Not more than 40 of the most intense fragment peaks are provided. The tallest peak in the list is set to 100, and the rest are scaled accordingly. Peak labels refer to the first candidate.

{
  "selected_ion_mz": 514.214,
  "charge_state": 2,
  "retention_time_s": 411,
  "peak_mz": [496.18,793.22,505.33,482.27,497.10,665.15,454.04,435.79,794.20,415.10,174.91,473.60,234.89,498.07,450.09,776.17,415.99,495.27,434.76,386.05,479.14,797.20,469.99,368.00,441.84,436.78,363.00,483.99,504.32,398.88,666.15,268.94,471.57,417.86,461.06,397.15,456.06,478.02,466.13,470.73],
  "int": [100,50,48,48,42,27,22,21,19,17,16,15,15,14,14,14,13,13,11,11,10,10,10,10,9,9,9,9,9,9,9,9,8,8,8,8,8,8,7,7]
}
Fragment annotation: y4 461.06; y6 +GM(ox) 665.15; y7 +Q 793.22; y7++ 397.15; y8++ +M(ox) 470.73; b2 +SM(ox) 234.89; b3 +Q 363.00; y7-NH3 776.17; precursor-H2O++ 505.33; y6 13C 666.15; y7 13C 794.20
First choice: SM(ox)QGM(ox)ENAK (secure)
Mods: oxidation on M2 and oxidation on M5; Bond coverage: 4 of 8; Source protein: tRNA uridine 5-carboxymethylaminomethyl modification enzyme MnmG (mnmG, Q8XAY0); Organism: Escherichia coli; Observed mass: 1026.413 Da

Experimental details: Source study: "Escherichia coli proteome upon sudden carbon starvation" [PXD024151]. The biological material was derived from Escherichia coli. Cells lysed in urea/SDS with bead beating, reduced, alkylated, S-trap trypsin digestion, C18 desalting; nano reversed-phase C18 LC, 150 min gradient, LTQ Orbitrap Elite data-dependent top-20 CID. enzyme=trypsin. Setup: LTQ Orbitrap Elite, CID. Fragment tolerance: 0.5 m/z.